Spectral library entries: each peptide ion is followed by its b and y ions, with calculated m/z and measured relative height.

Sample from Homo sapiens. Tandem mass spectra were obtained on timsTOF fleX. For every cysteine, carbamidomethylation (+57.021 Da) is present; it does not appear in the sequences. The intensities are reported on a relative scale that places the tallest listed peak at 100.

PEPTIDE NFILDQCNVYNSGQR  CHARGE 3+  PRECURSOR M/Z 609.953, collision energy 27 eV
262.119	26	b2
360.199	23	y3
375.203	40	b3
447.231	36	y4
488.287	26	b4
561.274	29	y5
603.314	32	b5
670.786	46	y11^2+
724.337	100	y6
727.328	32	y12^2+
731.372	41	b6
823.406	30	y7
891.403	33	b7
937.449	55	y8
1005.446	17	b8
1097.479	20	y9
1104.514	31	b9
1267.578	19	b10

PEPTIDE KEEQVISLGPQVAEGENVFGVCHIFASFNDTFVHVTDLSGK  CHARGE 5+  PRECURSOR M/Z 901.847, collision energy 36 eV
291.166	72	y3
428.730	71	y8^2+
464.261	57	b8^2+
478.264	28	y9^2+
492.772	53	b9^2+
515.246	24	b4
602.322	77	y11^2+
605.327	26	b11^2+
614.314	72	b5
620.325	33	y6
654.862	82	b12^2+
690.380	36	b13^2+
719.393	37	y7
727.398	100	b6
754.901	66	b14^2+
783.412	41	b15^2+
814.430	73	b7
833.907	54	y15^2+
847.933	32	b16^2+
856.452	33	y8
927.515	31	b8
942.960	55	y17^2+
954.489	50	b18^2+
955.521	19	y9
984.536	61	b9
999.502	89	y18^2+
1148.047	45	y20^2+
1209.647	7	b11
1226.092	44	y22^2+
1299.626	41	y23^2+
1308.716	17	b12
1379.753	20	b13
1499.214	41	y27^2+

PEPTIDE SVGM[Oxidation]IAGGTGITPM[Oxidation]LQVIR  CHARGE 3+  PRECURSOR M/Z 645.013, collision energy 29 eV
244.129	34	b3
288.203	48	y2
387.271	58	y3
436.755	68	y7^2+
487.279	66	y8^2+
504.249	52	b5
515.330	48	y4
543.821	18	y9^2+
575.286	32	b6
622.855	66	y11^2+
628.414	48	y5
632.307	38	b7
679.877	59	y13^2+
689.329	44	b8
715.395	52	y14^2+
775.449	59	y6
845.455	70	y16^2+
847.398	38	b10
872.502	100	y7
873.966	22	y17^2+
960.482	73	b11
973.550	61	y8
1061.530	52	b12
1086.634	27	y9

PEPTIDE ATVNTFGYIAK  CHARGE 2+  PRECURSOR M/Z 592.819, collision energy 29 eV
331.234	72	y3
487.251	55	b5
494.297	60	y4
551.319	60	y5
698.387	69	y6
799.435	100	y7
913.478	100	y8
967.488	42	b9
1012.546	83	y9

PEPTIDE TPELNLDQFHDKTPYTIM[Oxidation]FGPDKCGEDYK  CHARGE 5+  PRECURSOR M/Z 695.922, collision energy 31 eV
310.176	55	y2
328.150	25	b3
425.203	39	y3
441.234	29	b4
450.200	57	y7^2+
556.240	87	y9^2+
584.751	59	y10^2+
611.267	52	y5
658.285	43	y11^2+
668.361	57	b6
719.852	68	b12^2+
731.802	8	y12^2+
770.376	100	b13^2+
771.298	58	y6
788.345	85	y13^2+
838.868	83	y14^2+
899.393	46	y7
911.447	42	b8
920.400	24	y15^2+
968.926	89	y16^2+
1058.515	9	b9
1111.472	41	y9
1168.494	9	y10
1315.562	10	y11

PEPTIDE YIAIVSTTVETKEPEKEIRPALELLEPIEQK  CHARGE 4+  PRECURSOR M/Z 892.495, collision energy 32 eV
348.192	31	b3
461.276	58	b4
614.351	50	y5
690.393	63	y12^2+
1098.604	100	y9
1245.694	50	y21^2+
1379.778	33	y12
1435.768	37	b13

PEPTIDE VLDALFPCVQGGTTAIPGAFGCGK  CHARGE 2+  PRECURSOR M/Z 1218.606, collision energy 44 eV
421.186	36	y4
512.308	10	b5
568.255	22	y5
659.376	60	b6
793.366	100	y8
906.450	11	y9
916.460	39	b8
977.487	48	y10
1015.528	50	b9
1078.535	11	y11
1143.587	20	b10
1179.583	46	y12
1257.630	9	b12
1643.846	20	b16

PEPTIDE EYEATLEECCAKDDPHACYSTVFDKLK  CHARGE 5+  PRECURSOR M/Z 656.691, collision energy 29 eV
388.292	75	y3
422.156	16	b3
493.193	31	b4
503.319	58	y4
550.803	28	y9^2+
594.241	73	b5
650.387	79	y5
666.337	50	y11^2+
734.866	31	y12^2+
749.456	7	y6
783.393	100	y13^2+
800.319	29	b13^2+
836.367	6	b7
850.503	27	y7
857.832	38	b14^2+
937.535	6	y8
962.467	30	y16^2+
965.410	20	b8
1010.407	37	b17^2+
1100.599	14	y9
1260.629	8	y10
1331.666	6	y11
1468.725	6	y12

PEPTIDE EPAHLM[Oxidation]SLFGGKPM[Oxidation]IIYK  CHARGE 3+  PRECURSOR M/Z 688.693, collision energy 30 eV
435.199	64	b4
454.767	67	y7^2+
511.789	100	y9^2+
536.344	66	y4
585.323	82	y10^2+
642.824	12	b12^2+
683.380	75	y5
758.899	99	y13^2+
780.432	24	y6
821.410	19	b15^2+
877.952	22	b16^2+
883.970	73	y15^2+
895.434	98	b8
919.489	67	y16^2+
959.484	68	b17^2+
1042.503	86	b9

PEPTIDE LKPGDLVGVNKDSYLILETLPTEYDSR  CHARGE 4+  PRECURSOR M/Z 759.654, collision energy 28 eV
434.196	13	y7^2+
490.738	21	y8^2+
540.241	16	y4
561.338	14	b11^2+
624.372	16	b6
662.325	14	y11^2+
669.284	9	y5
723.440	16	b7
743.899	23	b14^2+
770.332	20	y6
800.441	16	b15^2+
856.983	41	b16^2+
867.384	100	y7
879.530	10	b9
913.525	10	b17^2+
978.046	9	b18^2+
980.468	17	y8
1028.570	19	b19^2+
1081.516	12	y9
1085.112	23	b20^2+
1210.559	9	y10

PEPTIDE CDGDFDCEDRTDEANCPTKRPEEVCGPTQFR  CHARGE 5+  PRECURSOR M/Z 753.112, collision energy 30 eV
448.113	45	b4
595.182	29	b5
635.709	51	b10^2+
648.346	86	y5
705.368	100	y6
710.209	58	b6
901.454	60	y15^2+
964.467	34	y8
1114.309	27	b9

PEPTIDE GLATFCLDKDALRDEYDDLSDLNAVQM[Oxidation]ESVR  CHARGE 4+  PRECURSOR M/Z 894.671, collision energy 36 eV
361.219	52	y3
468.234	90	y8^2+
490.262	68	y4
490.266	28	b5
525.256	100	y9^2+
637.297	93	y5
639.311	30	y11^2+
650.297	13	b6
682.827	61	y12^2+
765.356	35	y6
864.424	72	y7
935.461	95	y8
992.459	47	b17^2+
1000.449	65	y17^2+
1049.504	10	y9
1049.973	65	b18^2+
1106.515	67	b19^2+
1150.031	64	b20^2+
1207.544	45	b21^2+
1264.087	93	b22^2+
1356.626	35	b24^2+
1364.647	63	y12
1407.148	53	y24^2+

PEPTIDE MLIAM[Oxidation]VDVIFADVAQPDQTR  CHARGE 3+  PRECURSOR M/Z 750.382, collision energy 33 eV
404.225	19	y3
429.253	13	b4
519.252	23	y4
576.288	19	b5
616.305	100	y5
624.304	19	y11^2+
675.357	15	b6
744.363	51	y6
787.894	24	y14^2+
790.384	23	b7
815.401	50	y7
889.452	44	b8
914.469	16	y8
1002.536	53	b9
1029.496	31	y9
1100.533	38	y10
1149.605	16	b10
1247.601	24	y11
1335.669	9	b12

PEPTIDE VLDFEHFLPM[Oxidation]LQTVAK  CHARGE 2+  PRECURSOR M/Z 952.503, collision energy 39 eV
604.298	100	b5
659.409	35	y6
741.357	39	b6
888.425	50	b7
903.497	57	y8
1001.509	35	b8
1016.581	28	y9
1163.649	34	y10